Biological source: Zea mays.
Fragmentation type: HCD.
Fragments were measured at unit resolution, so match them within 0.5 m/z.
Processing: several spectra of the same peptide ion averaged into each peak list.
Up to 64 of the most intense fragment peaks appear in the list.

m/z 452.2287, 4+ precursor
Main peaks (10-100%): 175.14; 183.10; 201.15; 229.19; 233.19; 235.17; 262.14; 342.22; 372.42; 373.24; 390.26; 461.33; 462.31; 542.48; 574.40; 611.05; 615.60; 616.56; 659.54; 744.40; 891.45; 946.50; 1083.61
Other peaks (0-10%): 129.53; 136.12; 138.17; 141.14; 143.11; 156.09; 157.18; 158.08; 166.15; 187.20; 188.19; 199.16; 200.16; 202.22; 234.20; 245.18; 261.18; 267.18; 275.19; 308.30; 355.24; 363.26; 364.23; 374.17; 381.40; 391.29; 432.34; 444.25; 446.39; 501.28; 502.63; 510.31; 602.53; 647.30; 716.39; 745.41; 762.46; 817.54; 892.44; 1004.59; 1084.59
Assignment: DLIFPHHENELAQSR (60%) / DLIFPHHENEIAQSR (40%)
Assigned peaks for the leading candidate: 175.14: y1, 262.14: y2, 390.26: y3, 461.33: y4, 574.40: y5, 817.54: y7, 946.50: y8, 1083.61: y9, 542.48: y9(2+), 611.05: y10(2+), 659.54: y11(2+), 229.19: b2, 342.22: b3, 444.25: y4-17, 201.15: a2, 245.18: y2-17 or b4(2+), 391.29: y3 isotope, 462.31: y4 isotope, 1084.59: y9 isotope